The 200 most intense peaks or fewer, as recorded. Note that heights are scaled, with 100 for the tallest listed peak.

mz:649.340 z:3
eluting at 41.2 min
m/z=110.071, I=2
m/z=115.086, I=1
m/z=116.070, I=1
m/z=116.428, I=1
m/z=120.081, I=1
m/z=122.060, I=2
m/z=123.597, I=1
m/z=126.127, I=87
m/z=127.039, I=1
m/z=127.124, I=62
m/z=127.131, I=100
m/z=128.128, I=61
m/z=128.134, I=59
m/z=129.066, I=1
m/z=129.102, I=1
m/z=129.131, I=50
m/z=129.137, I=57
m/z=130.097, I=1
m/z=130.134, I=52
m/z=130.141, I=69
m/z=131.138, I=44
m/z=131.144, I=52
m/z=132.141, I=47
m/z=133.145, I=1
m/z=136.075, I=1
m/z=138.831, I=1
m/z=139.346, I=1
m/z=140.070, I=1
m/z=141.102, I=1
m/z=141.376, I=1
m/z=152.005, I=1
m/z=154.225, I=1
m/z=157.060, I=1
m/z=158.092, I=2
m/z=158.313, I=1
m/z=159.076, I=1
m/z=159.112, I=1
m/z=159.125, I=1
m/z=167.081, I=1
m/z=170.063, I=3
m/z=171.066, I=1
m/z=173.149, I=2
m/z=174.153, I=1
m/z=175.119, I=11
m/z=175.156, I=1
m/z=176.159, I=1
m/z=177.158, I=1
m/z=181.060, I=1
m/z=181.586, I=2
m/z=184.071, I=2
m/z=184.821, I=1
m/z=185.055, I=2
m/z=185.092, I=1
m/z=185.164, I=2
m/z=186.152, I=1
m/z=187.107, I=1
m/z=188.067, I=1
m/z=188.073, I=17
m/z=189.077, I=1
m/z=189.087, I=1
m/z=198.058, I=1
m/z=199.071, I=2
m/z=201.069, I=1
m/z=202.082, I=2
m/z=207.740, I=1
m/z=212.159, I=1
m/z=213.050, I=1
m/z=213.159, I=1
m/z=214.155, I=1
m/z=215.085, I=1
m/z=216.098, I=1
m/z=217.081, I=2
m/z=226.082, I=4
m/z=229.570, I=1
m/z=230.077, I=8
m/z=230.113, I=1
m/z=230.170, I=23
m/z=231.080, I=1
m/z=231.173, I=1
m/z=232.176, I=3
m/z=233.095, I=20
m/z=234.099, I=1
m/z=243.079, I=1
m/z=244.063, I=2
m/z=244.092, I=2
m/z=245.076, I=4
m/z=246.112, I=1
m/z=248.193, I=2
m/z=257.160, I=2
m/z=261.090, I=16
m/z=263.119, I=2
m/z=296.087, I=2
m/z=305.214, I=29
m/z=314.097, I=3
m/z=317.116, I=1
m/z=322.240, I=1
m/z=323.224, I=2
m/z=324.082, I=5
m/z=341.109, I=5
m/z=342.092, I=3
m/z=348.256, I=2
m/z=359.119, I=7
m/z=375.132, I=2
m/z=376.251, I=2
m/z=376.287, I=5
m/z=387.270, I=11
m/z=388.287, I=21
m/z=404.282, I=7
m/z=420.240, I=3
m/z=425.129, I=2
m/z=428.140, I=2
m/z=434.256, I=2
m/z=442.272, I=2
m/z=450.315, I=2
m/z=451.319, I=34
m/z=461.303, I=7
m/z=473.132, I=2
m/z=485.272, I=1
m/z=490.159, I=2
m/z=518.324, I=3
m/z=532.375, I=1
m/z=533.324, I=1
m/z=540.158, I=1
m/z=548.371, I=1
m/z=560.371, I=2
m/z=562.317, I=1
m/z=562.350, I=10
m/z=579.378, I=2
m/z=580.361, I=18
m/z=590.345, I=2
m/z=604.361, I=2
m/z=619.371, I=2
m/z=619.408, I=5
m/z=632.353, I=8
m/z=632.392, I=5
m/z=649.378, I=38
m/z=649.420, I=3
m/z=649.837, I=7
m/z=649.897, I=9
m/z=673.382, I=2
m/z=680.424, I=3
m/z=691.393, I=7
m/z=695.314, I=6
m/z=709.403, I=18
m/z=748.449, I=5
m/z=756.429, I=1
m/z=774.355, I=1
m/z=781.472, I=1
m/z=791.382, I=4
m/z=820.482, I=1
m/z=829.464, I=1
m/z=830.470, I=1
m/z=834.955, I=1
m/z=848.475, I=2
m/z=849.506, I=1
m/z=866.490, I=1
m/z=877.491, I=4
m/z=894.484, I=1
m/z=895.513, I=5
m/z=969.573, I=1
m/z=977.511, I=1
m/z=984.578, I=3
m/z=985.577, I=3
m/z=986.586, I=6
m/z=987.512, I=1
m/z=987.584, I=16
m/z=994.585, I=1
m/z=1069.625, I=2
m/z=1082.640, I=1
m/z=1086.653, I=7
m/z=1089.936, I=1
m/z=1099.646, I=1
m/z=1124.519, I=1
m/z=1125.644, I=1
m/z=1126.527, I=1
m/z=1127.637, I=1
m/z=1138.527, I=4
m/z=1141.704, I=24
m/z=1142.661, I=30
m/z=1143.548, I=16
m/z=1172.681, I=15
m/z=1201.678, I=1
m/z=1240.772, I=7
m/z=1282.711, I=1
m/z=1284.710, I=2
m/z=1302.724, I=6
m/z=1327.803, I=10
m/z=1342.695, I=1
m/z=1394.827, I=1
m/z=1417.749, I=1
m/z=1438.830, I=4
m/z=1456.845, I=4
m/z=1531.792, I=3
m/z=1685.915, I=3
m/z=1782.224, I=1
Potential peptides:
1) MENDESVK(tmtpro)EEK(tmtpro)	0.99
Cleavages seen: 9 of 10 | Protein match: Myelin expression factor 2 (Myef2, Q8C854) | Residues: 45-55 | Species: Mus musculus | Precursor neutral mass: 1944.998 Da
Peak assignments: 451.319 y1+, 580.361 y2+, 709.403 y3+, 1141.704 y4+, 1240.772 y5+, 1327.803 y6+, 1456.845 y7+, 1685.915 y9+, 261.090 b2+, 375.132 b3+, 490.159 b4+, 562.350 y2-H2O+, 691.393 y3-H2O+, 1438.830 y7-H2O+, 834.955 y9-NH3++, 243.079 b2-H2O+, 473.132 b4-NH3+, 233.095 a2+, 341.109 internal END-H2O, 359.119 internal END, 619.408 internal SVK(tmtpro), 748.449 internal ESVK(tmtpro), 305.214 intact tag, 126.127 reporter ion, 127.124 reporter ion, 127.131 reporter ion, 128.128 reporter ion, 128.134 reporter ion, 129.131 reporter ion, 129.137 reporter ion, 130.134 reporter ion, 130.141 reporter ion, 131.138 reporter ion, 131.144 reporter ion, 132.141 reporter ion, 133.145 reporter ion, 234.099 a2+ isotope

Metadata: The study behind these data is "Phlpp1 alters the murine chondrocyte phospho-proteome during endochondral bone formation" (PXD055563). The specimen is from Mus musculus. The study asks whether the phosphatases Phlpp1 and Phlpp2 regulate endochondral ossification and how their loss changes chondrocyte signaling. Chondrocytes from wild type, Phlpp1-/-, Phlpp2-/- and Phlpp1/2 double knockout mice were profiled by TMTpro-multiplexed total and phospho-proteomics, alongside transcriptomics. Conditions of this sample: material: chondrocytes; extract: total protein (unenriched); fraction: 10. Proteolytic enzyme: trypsin. The instrument used was Orbitrap Fusion Lumos.